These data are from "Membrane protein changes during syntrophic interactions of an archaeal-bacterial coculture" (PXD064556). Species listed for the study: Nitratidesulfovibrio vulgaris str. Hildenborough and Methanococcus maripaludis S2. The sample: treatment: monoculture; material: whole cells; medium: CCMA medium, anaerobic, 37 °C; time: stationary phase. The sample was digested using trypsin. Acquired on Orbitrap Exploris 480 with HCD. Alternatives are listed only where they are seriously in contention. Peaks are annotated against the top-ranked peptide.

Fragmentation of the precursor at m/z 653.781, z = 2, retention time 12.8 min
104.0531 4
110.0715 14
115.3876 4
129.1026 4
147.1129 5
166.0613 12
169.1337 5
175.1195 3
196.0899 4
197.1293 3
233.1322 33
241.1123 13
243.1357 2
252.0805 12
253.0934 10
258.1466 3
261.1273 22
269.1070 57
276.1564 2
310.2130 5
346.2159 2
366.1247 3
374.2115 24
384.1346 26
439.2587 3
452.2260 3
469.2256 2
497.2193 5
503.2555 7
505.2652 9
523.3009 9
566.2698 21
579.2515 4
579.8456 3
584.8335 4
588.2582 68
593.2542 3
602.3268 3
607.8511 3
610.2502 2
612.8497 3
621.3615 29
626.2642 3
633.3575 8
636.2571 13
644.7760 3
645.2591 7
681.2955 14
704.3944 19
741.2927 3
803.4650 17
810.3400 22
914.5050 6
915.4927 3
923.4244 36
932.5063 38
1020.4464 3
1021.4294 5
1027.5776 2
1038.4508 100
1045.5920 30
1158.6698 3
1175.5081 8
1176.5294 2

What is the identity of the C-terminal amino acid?
Arginine, i.e. R.

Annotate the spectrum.
| m/z | ion |
|---|---|
| 175.12 | y1 +R |
| 452.23 | y4 +GYG |
| 566.27 | y5 +N |
| 681.30 | y6 +D |
| 810.34 | y7 +E |
| 923.42 | y8 +L |
| 1038.45 | y9 +D |
| 1175.51 | y10 +H |
| 588.26 | y10++ |
| 269.11 | b2 +MH |
| 384.13 | b3 +D |
| 497.22 | b4 +L |
| 626.26 | b5 +E |
| 741.29 | b6 +D |
| 1020.45 | y9-H2O |
| 1021.43 | y9-NH3 |
| 579.25 | y10-H2O++ |
| 366.12 | b3-H2O |
| 241.11 | a2 |
| 469.23 | a4 |
| 644.78 | parent-H2O++ |
| 243.14 | int(LE) |
| 253.09 | int(HD) |
| 104.05 | imm. M |
| 110.07 | imm. H |

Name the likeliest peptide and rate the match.
  MHDLEDNGYGR (0.99)
Probably mixed in: M[Oxidation]LIEVAKTQEK [z=2] - y1 147.11, b2 261.13, y2 276.16, b3 374.21, b4 503.26, y4 505.27, b5 602.33, y5 633.36, y6 704.39, y7 803.47, y8 932.51, y9 1045.59, y10 1158.67